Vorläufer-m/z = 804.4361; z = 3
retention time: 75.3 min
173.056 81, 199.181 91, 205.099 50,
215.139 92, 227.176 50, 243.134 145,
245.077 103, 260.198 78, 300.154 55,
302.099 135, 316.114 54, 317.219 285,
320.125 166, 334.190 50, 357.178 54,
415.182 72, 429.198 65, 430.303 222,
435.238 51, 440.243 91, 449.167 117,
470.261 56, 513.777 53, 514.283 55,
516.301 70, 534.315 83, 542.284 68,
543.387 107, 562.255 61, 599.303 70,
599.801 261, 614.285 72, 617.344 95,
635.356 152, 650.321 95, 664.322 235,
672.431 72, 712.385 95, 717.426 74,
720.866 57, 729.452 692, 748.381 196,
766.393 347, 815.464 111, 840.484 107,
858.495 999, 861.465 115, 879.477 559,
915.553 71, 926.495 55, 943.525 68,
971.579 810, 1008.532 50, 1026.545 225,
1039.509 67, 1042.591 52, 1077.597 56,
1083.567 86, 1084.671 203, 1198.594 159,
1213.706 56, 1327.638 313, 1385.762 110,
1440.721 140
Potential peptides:
* PVHTVTMLFGDELIEGEILGIK: 99%
Elemental formula: C110H179N25O33S
Precursor mass error: +1.9 ppm
Intensity explained: 87%
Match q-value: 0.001
Order not shown by the fragments: P1-H3, V5-T6, I21-K22
Fragment assignments:
173.056 81 [int(GD)], 199.181 91 [int(LI-CO)], 205.099 50 [int(FG)],
215.139 92 [int(EL-CO)], 227.176 50 [int(LI)], 243.134 145 [int(EL)],
245.077 103 [int(DE)], 260.198 78 [y2], 300.154 55 [int(IEG)],
302.099 135 [int(GDE)], 316.114 54 [int(EGE)], 317.219 285 [y3],
320.125 166 [int(FGD)], 334.190 50 [b3], 357.178 54 [unassigned],
415.182 72 [int(GDEL)], 429.198 65 [int(IEGE)], 430.303 222 [y4],
435.238 51 [b4], 440.243 91 [b8^2+], 449.167 117 [int(FGDE)],
470.261 56 [unassigned], 513.777 53 [b9^2+], 514.283 55 [b9^2+ 13C],
516.301 70 [unassigned], 534.315 83 [unassigned], 542.284 68 [b10^2+],
543.387 107 [y5], 562.255 61 [unassigned], 599.303 70 [unassigned],
599.801 261 [b11^2+], 614.285 72 [unassigned], 617.344 95 [b6-H2O],
635.356 152 [b6], 650.321 95 [unassigned], 664.322 235 [b12^2+],
672.431 72 [y6], 712.385 95 [unassigned], 717.426 74 [unassigned],
720.866 57 [b13^2+], 729.452 692 [y7], 748.381 196 [b7-H2O],
766.393 347 [b7], 815.464 111 [unassigned], 840.484 107 [y8-H2O],
858.495 999 [y8], 861.465 115 [b8-H2O], 879.477 559 [b8],
915.553 71 [unassigned], 926.495 55 [unassigned], 943.525 68 [unassigned],
971.579 810 [y9], 1008.532 50 [b9-H2O], 1026.545 225 [b9],
1039.509 67 [unassigned], 1042.591 52 [unassigned], 1077.597 56 [unassigned],
1083.567 86 [b10], 1084.671 203 [y10], 1198.594 159 [b11],
1213.706 56 [y11], 1327.638 313 [b12], 1385.762 110 [y13],
1440.721 140 [b13]

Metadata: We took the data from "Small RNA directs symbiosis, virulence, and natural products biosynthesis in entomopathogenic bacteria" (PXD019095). Organism of origin: Photorhabdus laumondii. The proteins underwent trypsin digestion. Data were collected on Q Exactive.